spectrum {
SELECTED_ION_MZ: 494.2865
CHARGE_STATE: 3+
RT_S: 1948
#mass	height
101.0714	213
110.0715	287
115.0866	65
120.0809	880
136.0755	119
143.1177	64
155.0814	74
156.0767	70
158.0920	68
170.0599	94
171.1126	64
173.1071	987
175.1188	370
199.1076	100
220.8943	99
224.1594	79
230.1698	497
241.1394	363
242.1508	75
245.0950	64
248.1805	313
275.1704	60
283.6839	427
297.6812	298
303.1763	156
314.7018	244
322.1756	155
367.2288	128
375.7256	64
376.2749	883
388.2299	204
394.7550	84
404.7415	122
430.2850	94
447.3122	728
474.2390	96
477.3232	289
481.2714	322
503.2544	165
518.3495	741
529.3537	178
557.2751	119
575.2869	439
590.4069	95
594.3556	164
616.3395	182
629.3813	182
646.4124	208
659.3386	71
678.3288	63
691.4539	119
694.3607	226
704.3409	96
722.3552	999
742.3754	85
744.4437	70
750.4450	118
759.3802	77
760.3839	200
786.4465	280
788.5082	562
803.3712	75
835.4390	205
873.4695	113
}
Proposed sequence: [+229.1629]-DETFIQAAK[+229.1629] - very high, 99%
Monoisotopic mass: 1479.8339 Da | Matched intensity: 44% | Protein match: Carbon monoxide dehydrogenase (cooS, A0ABX6NDV2) | Organism: Oceanidesulfovibrio marinus | Order not shown by the fragments: D1-E2
Marked peaks:
101.0714: Imm-Q
120.0809: Imm-F
224.1594: y2^2
230.1698: whole tag
376.2749: y1
430.2850: y2-17
447.3122: y2
474.2390: b2
518.3495: y3
557.2751: b3-18
575.2869: b3
629.3813: y4-17
646.4124: y4
694.3607: a4
704.3409: b4-18
722.3552: b4
835.4390: b5

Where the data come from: The biological source of the sample is Oceanidesulfovibrio marinus. Experimental condition: run type: fraction series; strain: CS1; material: cells. The proteins underwent trypsin digestion. For these measurements the instrument was Q Exactive Plus and fragmentation was done by HCD.